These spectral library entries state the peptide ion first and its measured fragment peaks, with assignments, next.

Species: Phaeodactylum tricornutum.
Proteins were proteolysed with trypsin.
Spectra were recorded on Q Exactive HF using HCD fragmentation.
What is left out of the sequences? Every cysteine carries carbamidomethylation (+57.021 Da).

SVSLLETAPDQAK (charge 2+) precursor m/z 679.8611
'558.29': 100 (y5)
'159.11': 99 (a2)
'129.10': 87 (y1-18)
'262.15': 71
'175.12': 70
'256.13': 68 (b3-18)
'187.11': 65 (b2)
'329.19': 59
'813.42': 51
'201.12': 48 (y2-17)
'120.08': 48
'159.09': 44
'173.13': 44
'215.14': 43
'147.11': 43 (y1)
'643.31': 42
'530.25': 40
'136.08': 38
'972.49': 37 (y9)
'187.14': 37
'859.41': 37 (y8)
'730.37': 35 (y7)
'341.14': 33 (internal-PDQ)
'115.09': 30
'199.18': 29
'274.14': 28 (b3)
'130.09': 28 (y1-17)
'699.37': 27
'629.32': 26 (y6)
'213.09': 25
'369.21': 24 (b4-18)
'143.08': 23
'312.16': 23
'244.09': 23
'197.13': 23
'412.18': 23 (internal-APDQ)
'214.12': 22
'102.06': 21 (E immonium)
'110.07': 14
'227.18': 13
'237.12': 13
'408.19': 13
'169.13': 13
'159.08': 12
'400.23': 12
'243.13': 12
'166.09': 11
'101.07': 11 (Q immonium)
'127.09': 11
'941.47': 11
'171.11': 11
'273.12': 10
'661.33': 10
'260.20': 10
'225.12': 10
'229.12': 10
'420.18': 10
'130.06': 10
'304.16': 10
'128.11': 10
'357.14': 10
'286.10': 9
'185.09': 9
'346.21': 9 (y3)
Confidence: very strong

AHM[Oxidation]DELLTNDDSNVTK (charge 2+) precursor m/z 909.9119
'209.10': 100 (b2)
'289.16': 75
'175.12': 35
'551.26': 34
'192.08': 32
'846.34': 27
'248.16': 27 (y2)
'845.34': 25
'147.11': 23 (y1)
'110.07': 15 (H immonium)
'993.44': 13 (y9)
'129.10': 13 (y1-18)
'406.07': 13
'548.30': 13 (y5)
'600.20': 10 (b5)
'258.14': 10
'181.11': 10 (a2)
'713.29': 10 (b6)
'892.41': 10 (y8)
'391.18': 8
'292.14': 8 (b3-64)
'649.29': 8
'1658.01': 8
'138.05': 8
'136.09': 8
'166.06': 8
'749.65': 7
'518.20': 7
'1059.55': 7
'762.38': 7 (b7-64)
'193.08': 7
'893.36': 7
'571.31': 7
'101.07': 6
'243.13': 6
'281.03': 6
'110.86': 6
'168.07': 6
'114.45': 5
'170.72': 5
'130.82': 5
Confidence: very strong

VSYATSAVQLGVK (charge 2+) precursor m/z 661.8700
'136.08': 100 (Y immonium)
'120.08': 34
'748.33': 26
'129.10': 21 (y1-18)
'902.52': 18 (y9)
'147.11': 17 (y1)
'332.16': 16 (b3-18)
'416.29': 15 (y4)
'187.11': 14 (b2)
'973.57': 13 (y10)
'262.12': 13
'235.11': 13 (internal-YA)
'223.11': 12 (internal-SY-28)
'175.12': 12
'801.49': 11 (y8)
'130.09': 11 (y1-17)
'484.33': 11
'714.45': 10 (y7)
'251.10': 10 (internal-SY)
'201.12': 9
'159.11': 9 (a2)
'207.11': 8 (internal-YA-28)
'544.34': 8 (y5)
'110.07': 8
'545.20': 8
'204.13': 8
'377.14': 8
'169.10': 8 (b2-18)
'303.20': 7 (y3)
'643.41': 7 (y6)
'215.10': 6
'520.23': 6
'101.07': 5 (Q immonium)
'802.47': 5
'186.12': 5
'730.32': 5
'322.14': 5 (internal-SYA)
'302.18': 4
'213.09': 3
'214.12': 3
'227.10': 3
'405.17': 3
'215.14': 3
'350.17': 3 (b3)
'136.09': 3
'258.15': 3 (internal-SAV)
'527.32': 3 (y5-17)
'476.21': 3
'155.08': 3 (internal-AT-18)
'173.09': 3 (internal-AT)
'299.17': 3 (internal-AVQ)
'478.28': 3 (y10-18^2)
'362.17': 3
'187.07': 3
'359.19': 3 (internal-TSAV)
'228.13': 2 (internal-VQ)
'119.05': 2
'406.19': 2
'199.11': 2
'242.11': 2
'185.09': 2
'187.09': 2
'102.06': 2
'319.16': 2
Confidence: very strong

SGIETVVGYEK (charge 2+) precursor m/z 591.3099
'201.12': 100
'136.08': 66 (Y immonium)
'175.12': 59
'229.12': 58
'129.10': 55 (y1-18)
'496.24': 47 (y4)
'120.08': 40
'187.07': 36
'147.11': 35 (y1)
'715.38': 34
'258.15': 33 (b3)
'114.09': 33
'888.45': 31
'595.31': 31 (y5)
'256.13': 31
'862.44': 30
'102.06': 30 (E immonium)
'667.34': 29
'789.39': 28
'614.33': 28
'316.11': 26
'130.09': 25 (y1-17)
'795.42': 24
'159.08': 23
'766.41': 23
'853.39': 22
'183.11': 22
'276.16': 21 (y2)
'244.09': 20
'952.45': 20
'674.36': 19
'924.47': 17 (y8)
'159.09': 17
'738.36': 16
'143.12': 15
'515.26': 14
'410.17': 14
'211.11': 14
'129.07': 14
'173.06': 14
'169.10': 14
'571.32': 13
'253.09': 13
'215.14': 13
'173.13': 13
'110.07': 13
'145.06': 12 (b2)
'312.16': 12
'865.44': 11
'213.09': 11
'366.18': 10
'906.46': 10 (b9)
'193.10': 10
'694.38': 10 (y6)
'702.36': 10
'171.11': 10
'678.32': 10
'243.13': 10
'240.13': 9 (b3-18)
'439.21': 9 (y3)
'1017.49': 6 (b10-18)
'579.26': 6
'227.10': 6
'637.31': 6
Confidence: strong

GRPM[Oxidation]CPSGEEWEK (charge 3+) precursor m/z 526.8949
'129.10': 100 (y1-18)
'195.09': 75
'197.10': 65 (b2-17)
'458.22': 60 (b4)
'110.07': 56
'147.11': 53 (y1)
'133.04': 53 (C(cam) immonium)
'130.09': 52 (y1-17)
'136.08': 51
'302.19': 47
'120.08': 43
'175.12': 42
'777.34': 41 (y6)
'258.14': 41 (y2-18)
'206.13': 40
'590.25': 39 (a5)
'183.62': 39
'102.06': 38 (E immonium)
'618.25': 37 (b5)
'159.09': 34 (W immonium)
'244.13': 21
'462.23': 20 (y3)
'864.37': 19 (y7)
'214.13': 18 (b2)
'187.07': 18
'394.22': 18 (b4-64)
'554.25': 17 (b5-64)
'197.61': 16
'504.31': 16
'294.16': 16 (b3-17)
'700.41': 15
'159.08': 15
'101.07': 15
'178.06': 14
'1018.50': 14
'130.05': 13
'795.39': 13
'475.24': 13
'309.63': 13 (b5^2)
'116.02': 13
'238.12': 13
'865.36': 13
'157.10': 12
'147.08': 12
'115.09': 11
'141.07': 11
'366.22': 11
'568.26': 11
'126.09': 11
'129.07': 11
'276.15': 10 (y2)
'245.10': 10
'326.16': 10
'339.17': 10
'226.12': 9
'933.34': 9
'141.10': 9
'265.85': 9
'440.64': 9
'226.15': 9
'209.07': 8
'425.93': 8
'197.13': 8
Confidence: very strong